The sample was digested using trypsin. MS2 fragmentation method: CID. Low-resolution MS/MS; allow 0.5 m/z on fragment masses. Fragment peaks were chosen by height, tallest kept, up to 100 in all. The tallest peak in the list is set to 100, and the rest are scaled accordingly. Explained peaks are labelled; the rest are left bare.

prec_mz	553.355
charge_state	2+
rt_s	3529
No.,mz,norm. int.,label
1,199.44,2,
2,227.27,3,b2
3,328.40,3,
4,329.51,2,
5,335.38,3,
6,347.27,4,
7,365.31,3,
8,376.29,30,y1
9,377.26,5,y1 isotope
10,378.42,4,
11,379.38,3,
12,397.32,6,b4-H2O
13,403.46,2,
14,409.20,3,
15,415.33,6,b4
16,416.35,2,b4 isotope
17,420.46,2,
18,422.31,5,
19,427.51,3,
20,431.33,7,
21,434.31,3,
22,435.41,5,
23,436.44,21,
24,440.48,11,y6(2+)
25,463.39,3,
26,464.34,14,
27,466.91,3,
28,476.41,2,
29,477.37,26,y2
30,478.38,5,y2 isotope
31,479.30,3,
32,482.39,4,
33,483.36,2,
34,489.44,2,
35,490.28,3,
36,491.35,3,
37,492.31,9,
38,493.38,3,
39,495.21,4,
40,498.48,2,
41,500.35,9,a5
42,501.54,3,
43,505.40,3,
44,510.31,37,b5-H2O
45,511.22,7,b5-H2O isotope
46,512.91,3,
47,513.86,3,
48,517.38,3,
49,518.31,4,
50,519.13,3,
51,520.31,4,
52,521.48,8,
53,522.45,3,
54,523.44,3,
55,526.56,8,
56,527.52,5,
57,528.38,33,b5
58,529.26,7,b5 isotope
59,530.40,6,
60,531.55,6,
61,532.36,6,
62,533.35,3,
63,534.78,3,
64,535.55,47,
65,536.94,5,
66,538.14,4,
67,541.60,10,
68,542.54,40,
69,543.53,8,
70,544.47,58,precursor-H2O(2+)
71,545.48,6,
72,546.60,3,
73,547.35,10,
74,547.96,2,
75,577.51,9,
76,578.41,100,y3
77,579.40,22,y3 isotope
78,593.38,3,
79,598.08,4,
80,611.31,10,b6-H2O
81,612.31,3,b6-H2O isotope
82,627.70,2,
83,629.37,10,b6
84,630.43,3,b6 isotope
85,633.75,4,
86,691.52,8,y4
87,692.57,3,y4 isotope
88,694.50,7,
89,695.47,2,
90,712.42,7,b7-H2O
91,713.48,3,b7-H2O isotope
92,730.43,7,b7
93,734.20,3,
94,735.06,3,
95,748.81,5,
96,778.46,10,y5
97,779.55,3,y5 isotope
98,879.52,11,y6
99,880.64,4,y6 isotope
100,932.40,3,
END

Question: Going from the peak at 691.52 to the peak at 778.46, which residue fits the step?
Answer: The observed gap, 86.94, agrees with the residue mass of serine (S), 87.03.

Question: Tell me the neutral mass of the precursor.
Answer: Result 1104.695 Da; calc: (m/z − 1.00728) × 2.

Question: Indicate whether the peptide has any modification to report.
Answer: Yes. Reportable: a TMT 6/10/11-plex tag on K8.

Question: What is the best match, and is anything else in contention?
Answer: LLTSITTK(tmt), very strong, 99%

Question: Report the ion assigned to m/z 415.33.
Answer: m/z 415.33 corresponds to b4, i.e. the first 4 residues (LLTS), charge 1+.

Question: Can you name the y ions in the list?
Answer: y1, y2, y3, y4, y5 and y6.

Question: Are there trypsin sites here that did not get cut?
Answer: No missed sites.

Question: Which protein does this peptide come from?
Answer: Anillin (ANLN, Q9NQW6), residues 910 to 917.